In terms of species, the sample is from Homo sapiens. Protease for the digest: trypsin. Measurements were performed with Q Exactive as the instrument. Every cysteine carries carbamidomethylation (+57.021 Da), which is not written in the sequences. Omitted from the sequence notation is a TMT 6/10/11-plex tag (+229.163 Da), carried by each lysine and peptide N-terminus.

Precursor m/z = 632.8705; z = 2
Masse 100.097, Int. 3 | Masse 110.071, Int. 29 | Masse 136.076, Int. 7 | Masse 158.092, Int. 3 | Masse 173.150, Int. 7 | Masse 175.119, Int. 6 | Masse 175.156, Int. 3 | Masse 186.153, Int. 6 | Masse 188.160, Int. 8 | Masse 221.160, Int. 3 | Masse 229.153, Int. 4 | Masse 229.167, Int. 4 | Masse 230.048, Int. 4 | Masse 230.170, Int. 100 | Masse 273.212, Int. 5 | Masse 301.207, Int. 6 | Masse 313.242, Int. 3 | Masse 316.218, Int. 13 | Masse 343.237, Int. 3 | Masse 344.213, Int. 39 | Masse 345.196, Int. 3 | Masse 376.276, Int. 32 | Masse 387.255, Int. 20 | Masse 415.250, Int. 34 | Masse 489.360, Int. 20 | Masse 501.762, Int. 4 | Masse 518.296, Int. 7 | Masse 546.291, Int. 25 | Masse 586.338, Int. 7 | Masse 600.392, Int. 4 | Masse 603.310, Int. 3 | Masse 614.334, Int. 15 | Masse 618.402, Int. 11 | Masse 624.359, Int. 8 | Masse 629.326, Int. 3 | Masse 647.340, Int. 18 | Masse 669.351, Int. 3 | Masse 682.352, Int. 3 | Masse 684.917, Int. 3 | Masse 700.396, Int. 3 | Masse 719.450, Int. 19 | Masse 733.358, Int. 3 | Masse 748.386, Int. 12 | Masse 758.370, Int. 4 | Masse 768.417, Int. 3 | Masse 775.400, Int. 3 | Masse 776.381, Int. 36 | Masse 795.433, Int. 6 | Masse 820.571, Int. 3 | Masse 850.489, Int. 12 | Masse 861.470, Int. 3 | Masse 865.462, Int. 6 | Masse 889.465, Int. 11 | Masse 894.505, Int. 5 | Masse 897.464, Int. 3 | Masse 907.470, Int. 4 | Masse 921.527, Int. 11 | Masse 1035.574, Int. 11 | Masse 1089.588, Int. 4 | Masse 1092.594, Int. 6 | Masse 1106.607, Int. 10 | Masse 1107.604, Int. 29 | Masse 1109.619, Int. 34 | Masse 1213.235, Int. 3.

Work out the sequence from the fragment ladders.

Precursor at m/z 632.8705 and 2+, hence neutral mass 1263.726 Da.

The y-ion series, read from the C-terminus, with a start of 19.018 (water plus a proton):
y1 376.276: +357.258 = K(+229.16)
y2 489.360: +113.084 = L/I
y3 618.402: +129.042 = E
y4 719.450: +101.048 = T
y5 850.489: +131.039 = M
y6 921.527: +71.038 = A
Taking the last y ion from MH+ leaves 343.21 = N with the terminal +229.16

Beginning at a proton (1.007), read the b ions from the N-terminus:
b1 344.213: +343.206 = N with the terminal +229.16
b2 415.250: +71.037 = A
b3 546.291: +131.041 = M
b4 647.340: +101.049 = T
b5 776.381: +129.041 = E
b6 889.465: +113.084 = L/I
Whole peptide (MH+, less water) minus the last b ion: 357.26 = K(+229.16)

It matches NAMTELK, which is 1263.726 Da by calculation. These steps cannot tell L from I.

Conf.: firm
Peak identities: 230.17 = cleaved tag; 316.22 = a1; 344.21 = b1; 376.28 = y1; 387.26 = a2; 415.25 = b2; 489.36 = y2; 518.30 = a3; 546.29 = b3; 600.39 = y3-H2O; 618.40 = y3; 624.36 = p-NH3++; 629.33 = b4-H2O; 647.34 = b4; 719.45 = y4; 748.39 = a5; 758.37 = b5-H2O; 776.38 = b5; 850.49 = y5; 861.47 = a6; 889.47 = b6; 921.53 = y6